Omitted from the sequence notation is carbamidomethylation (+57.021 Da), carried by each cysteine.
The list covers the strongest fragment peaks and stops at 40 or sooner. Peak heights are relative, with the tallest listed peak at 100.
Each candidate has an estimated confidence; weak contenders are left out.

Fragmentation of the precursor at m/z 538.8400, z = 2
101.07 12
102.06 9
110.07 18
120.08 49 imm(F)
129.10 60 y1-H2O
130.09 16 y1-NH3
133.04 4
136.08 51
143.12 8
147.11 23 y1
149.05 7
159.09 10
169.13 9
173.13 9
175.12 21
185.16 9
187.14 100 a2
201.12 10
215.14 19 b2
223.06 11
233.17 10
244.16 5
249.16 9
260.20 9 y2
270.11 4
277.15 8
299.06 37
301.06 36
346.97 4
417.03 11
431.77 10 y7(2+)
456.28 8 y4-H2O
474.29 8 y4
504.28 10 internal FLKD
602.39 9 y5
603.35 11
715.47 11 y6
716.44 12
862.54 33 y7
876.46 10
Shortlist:
#1 TIFLKDVLK (confident)
Modifications: none
Calculated mass: 1075.6641 Da
Mass error: +1.2 ppm
Cleavages seen: 6 of 8
Protein: Pleckstrin homology domain-containing family A member 2 (PLEKHA2, Q9HB19)
Organism: Homo sapiens

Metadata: Species sampled: Homo sapiens. Sample conditions: material: peripheral blood mononuclear cells; treatment: inflammatory stimulation plus dexamethasone; extract: cytoplasmic proteins. The digest was prepared with trypsin. Fragmented by HCD.